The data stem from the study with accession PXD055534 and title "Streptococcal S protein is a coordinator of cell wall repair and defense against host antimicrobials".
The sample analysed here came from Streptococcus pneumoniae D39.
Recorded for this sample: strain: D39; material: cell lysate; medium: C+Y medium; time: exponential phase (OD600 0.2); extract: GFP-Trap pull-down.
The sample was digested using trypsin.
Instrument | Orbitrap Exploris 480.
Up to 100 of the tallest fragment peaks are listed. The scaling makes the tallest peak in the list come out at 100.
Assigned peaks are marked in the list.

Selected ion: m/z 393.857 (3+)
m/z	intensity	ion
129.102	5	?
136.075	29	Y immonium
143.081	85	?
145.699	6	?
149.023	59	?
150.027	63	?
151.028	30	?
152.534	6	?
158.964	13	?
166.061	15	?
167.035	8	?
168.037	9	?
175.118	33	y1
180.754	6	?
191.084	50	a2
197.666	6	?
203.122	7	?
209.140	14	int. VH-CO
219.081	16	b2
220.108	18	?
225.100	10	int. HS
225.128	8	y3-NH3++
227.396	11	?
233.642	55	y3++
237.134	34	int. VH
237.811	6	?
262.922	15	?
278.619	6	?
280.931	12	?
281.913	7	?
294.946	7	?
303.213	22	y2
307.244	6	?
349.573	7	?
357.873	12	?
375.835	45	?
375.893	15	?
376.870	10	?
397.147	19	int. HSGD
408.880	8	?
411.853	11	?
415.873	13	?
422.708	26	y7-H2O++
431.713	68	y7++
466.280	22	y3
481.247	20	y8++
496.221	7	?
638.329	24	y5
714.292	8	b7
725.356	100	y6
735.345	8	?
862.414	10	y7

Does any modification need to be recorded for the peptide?
No.

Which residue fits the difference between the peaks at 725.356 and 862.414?
They sit 137.058 apart, and that matches histidine (H) (residue mass 137.059).

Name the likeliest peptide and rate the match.
SMVHSGDYKR (very strong)

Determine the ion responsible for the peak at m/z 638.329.
Ion y5 is the peak at m/z 638.329: the last 5 residues (GDYKR), charge 1+.